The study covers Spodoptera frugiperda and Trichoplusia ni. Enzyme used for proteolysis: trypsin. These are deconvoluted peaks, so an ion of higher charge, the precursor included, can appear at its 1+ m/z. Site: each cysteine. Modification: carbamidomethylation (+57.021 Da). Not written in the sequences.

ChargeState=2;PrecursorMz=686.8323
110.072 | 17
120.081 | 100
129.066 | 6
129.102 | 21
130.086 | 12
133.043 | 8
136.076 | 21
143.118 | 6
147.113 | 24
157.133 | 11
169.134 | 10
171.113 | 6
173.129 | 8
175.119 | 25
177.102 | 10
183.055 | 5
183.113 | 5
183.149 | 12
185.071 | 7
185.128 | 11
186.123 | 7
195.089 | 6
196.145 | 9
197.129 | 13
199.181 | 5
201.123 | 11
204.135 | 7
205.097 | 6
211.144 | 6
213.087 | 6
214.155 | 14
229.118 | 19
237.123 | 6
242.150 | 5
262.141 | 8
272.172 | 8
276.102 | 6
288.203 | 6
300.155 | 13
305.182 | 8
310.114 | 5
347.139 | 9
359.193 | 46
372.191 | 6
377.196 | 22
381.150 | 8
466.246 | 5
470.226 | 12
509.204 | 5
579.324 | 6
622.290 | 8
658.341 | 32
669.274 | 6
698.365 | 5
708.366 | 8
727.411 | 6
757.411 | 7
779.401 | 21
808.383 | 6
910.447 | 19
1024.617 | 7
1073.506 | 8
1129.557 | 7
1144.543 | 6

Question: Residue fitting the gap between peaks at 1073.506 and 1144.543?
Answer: Delta = 71.037; match: alanine (A) (residue mass 71.037).

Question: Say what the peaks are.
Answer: immonium Y = 136.08; y1 = 175.12; a2 = 201.12; b2 = 229.12; b3 = 300.16; y5 = 579.32; y6 = 708.37; y7 = 779.40; y8 = 910.45; y9 = 1073.51; y10 = 1144.54

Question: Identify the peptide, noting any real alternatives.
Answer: {"LDAYMAELYAGR": 0.99}

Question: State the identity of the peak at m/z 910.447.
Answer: The signal at m/z 910.447 is annotated y8: the last 8 residues (MAELYAGR), charge 1+.

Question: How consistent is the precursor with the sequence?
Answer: Computed m/z 686.8319, giving +0.6 ppm error.

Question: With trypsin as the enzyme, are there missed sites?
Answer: No.

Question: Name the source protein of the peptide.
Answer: LOW QUALITY PROTEIN: hamartin (LOC118270904, A0A9R0DRW6, Spodoptera frugiperda), residues 551 to 562.